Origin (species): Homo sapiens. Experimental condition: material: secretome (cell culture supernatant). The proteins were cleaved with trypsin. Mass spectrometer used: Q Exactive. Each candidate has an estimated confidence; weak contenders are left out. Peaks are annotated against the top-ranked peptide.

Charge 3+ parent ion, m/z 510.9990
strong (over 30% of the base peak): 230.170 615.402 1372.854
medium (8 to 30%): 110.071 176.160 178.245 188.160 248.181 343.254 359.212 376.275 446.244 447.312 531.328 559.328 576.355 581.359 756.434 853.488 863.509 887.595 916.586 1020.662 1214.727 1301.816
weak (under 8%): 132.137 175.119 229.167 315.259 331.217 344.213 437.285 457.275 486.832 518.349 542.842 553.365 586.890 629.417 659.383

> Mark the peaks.
y1 +K(tmt)	376.275
y2 +A	447.312
y3 +A	518.349
y4 +P	615.402
y5++ +K(tmt)	486.832
y7++ +SL	586.890
b1 +(tmt)-E	359.212
b2 +S	446.244
b3 +L	559.328
b4 +K(tmt)	916.586
b6++ +PA	542.842
a1	331.217
a3	531.328
whole tag	230.170

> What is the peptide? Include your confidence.
(tmt)-ESLK(tmt)PAAK(tmt)
Match confidence: 99%

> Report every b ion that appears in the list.
b1, b2, b3, b4 and b6.

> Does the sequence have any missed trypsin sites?
The peptide contains none.

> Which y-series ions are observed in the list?
y1, y2, y3, y4, y5 and y7.